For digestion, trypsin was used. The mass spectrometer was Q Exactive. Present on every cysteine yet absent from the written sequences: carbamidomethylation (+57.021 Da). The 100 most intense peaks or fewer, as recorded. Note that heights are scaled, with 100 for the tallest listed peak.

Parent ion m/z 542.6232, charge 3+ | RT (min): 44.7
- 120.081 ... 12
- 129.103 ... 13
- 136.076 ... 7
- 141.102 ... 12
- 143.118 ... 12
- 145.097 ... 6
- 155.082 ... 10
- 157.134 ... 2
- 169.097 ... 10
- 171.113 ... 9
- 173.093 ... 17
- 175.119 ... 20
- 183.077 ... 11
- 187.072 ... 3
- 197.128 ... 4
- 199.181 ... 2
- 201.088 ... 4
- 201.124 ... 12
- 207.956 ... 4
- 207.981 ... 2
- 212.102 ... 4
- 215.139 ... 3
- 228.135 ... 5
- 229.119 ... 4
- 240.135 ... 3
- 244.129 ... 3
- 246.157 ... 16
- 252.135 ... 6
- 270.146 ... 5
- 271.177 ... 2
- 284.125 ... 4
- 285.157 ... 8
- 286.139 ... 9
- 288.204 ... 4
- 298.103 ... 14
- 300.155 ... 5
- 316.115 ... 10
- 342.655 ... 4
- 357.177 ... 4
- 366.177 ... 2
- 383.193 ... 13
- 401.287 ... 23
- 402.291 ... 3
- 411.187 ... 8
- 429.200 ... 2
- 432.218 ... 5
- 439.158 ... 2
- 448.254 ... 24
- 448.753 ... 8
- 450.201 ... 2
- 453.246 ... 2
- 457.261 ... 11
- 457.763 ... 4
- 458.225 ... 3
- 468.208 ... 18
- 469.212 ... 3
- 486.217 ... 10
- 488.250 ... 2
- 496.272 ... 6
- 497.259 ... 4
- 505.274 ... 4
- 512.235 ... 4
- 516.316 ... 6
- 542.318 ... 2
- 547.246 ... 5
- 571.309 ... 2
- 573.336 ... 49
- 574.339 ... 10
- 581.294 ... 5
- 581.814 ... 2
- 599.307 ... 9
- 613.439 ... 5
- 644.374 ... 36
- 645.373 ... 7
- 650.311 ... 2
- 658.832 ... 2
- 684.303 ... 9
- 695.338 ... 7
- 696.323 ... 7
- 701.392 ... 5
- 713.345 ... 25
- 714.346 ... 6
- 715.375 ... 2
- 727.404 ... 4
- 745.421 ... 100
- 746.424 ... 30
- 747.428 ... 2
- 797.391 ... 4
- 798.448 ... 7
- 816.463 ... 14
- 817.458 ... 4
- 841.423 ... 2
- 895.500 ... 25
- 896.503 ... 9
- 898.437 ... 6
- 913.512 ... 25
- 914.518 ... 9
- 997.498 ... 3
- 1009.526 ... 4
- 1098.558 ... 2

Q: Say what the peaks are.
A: y1 +R 175.119, y2 +I 288.204, y3 +L 401.287, y4 +D 516.316, y5 +G 573.336, y6 +A 644.374, y7 +T 745.421, y8 +A 816.463, y9 +P 913.512, y9++ 457.261, b2 +EA 201.088, b3 +D 316.115, b4 +L 429.200, b5 +G 486.217, b6 +L 599.307, b7 +N 713.345, y2-NH3 271.177, y7-H2O 727.404, y8-H2O 798.448, y9-H2O 895.500, y9-H2O++ 448.254, y10-H2O++ 505.274, b2-H2O 183.077, b3-H2O 298.103, b4-H2O 411.187, b5-H2O 468.208, b6-H2O 581.294, b7-H2O 695.338, b7-NH3 696.323, a2 173.093, a5 458.225, a6 571.309, int. PA-CO 141.102, int. LG-CO 143.118, int. PA 169.097, int. LG 171.113, int. AD 187.072, int. DL-CO 201.124, int. NP 212.102, int. LN 228.135, int. DL 229.119, int. ATA 244.129, int. PAT-H2O 252.135, int. PAT 270.146, int. GLN 285.157, int. DLG 286.139, int. ADL 300.155, int. ADLG 357.177, y3 13C 402.291, y9-H2O++ 13C 448.753, y9++ 13C 457.763, b5-H2O 13C 469.212, y5 13C 574.339, y6 13C 645.373, b7 13C 714.346, y7 13C 746.424, y7 13C2 747.428, y9-H2O 13C 896.503, y9 13C 914.518

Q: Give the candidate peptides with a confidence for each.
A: EADLGLNPATAGDLIR
Estimated confidence: 99%
Lower-ranked matches: none